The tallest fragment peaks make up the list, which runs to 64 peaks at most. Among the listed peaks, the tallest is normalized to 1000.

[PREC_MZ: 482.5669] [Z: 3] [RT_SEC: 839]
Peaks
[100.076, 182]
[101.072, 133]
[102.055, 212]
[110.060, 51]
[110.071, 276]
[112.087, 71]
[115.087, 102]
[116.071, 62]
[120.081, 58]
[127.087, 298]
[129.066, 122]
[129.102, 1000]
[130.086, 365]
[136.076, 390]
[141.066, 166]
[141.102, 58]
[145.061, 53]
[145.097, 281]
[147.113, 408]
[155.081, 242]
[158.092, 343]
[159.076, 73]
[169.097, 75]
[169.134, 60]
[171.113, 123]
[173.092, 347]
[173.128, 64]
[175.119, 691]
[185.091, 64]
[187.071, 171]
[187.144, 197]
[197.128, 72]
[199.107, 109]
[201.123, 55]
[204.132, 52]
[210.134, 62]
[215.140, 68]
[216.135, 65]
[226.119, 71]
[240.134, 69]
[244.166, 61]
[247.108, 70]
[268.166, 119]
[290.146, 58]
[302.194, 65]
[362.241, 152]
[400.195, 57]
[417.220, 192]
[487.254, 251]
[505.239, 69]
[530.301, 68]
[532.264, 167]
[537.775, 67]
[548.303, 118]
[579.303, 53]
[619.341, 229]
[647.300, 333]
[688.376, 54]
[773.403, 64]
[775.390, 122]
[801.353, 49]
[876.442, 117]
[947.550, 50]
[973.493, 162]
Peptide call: NAGETPTKDELDR
Estimated confidence: very strong
Lower-ranked matches: -
Calculated monoisotopic mass: 1444.6794 Da
Mass error: -0.4 ppm
Cleavages seen: 7 of 12
Protein match: DUF1995 domain-containing protein (PTTT1_LOCUS54651, A0A8J9SH41)
Precursor neutral mass: 1444.679 Da
Fragment ions: 102.055 [E immonium], 112.087 [R-NH3 immonium], 158.092 [a2], 175.119 [y1], 290.146 [y2], 487.254 [y8²⁺], 537.775 [y9²⁺], 647.300 [y5], 775.390 [y6], 876.442 [y7], 973.493 [y8]

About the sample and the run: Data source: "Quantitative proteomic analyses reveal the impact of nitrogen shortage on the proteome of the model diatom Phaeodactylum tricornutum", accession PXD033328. The sample material stems from Phaeodactylum tricornutum. Sample details: strain: Pt1 CCMP2561; material: cells; time: 7 days. Digested with trypsin. Setup: Q Exactive HF, HCD.